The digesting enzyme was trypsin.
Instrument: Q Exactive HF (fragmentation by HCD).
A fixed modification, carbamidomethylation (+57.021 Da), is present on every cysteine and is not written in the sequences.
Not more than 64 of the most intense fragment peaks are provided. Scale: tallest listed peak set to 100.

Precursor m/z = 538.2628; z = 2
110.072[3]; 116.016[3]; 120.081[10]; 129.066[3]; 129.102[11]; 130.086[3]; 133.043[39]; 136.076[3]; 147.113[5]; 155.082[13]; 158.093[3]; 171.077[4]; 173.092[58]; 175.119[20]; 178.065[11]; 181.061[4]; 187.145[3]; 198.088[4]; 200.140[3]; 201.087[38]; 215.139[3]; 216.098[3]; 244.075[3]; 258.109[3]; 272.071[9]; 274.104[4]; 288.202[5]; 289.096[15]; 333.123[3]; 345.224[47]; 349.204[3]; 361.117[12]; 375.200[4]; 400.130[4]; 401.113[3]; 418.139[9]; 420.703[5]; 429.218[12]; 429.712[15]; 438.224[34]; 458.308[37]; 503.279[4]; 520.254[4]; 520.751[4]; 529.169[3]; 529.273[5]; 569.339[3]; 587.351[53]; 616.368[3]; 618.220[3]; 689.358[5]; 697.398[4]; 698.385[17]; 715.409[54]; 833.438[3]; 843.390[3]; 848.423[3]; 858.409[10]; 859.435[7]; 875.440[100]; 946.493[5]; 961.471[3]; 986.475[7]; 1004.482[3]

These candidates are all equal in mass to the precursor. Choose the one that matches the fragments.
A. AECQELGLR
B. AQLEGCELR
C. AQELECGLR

Answer: A, AECQELGLR. Matched b and y ions by option: 12 for A, 3 for B and 4 for C.

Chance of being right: 0.99
Fragment matches: immonium C(cam) = 133.04; y1-17 = 158.09; a2 = 173.09; y1 = 175.12; b2 = 201.09; int. QE = 258.11; y2 = 288.20; int. CQ = 289.10; a3 = 333.12; y3 = 345.22; y6-18^2 = 349.20; b3 = 361.12; int. ECQ-18 = 400.13; int. ECQ = 418.14; y7-18^2 = 429.22; y7-17^2 = 429.71; y7^2 = 438.22; y4 = 458.31; y5-18 = 569.34; y5 = 587.35; b5 = 618.22; y6-18 = 697.40; y6-17 = 698.39; y6 = 715.41; y7-17 = 858.41; y7 = 875.44; y8-18 = 986.48; y8 = 1004.48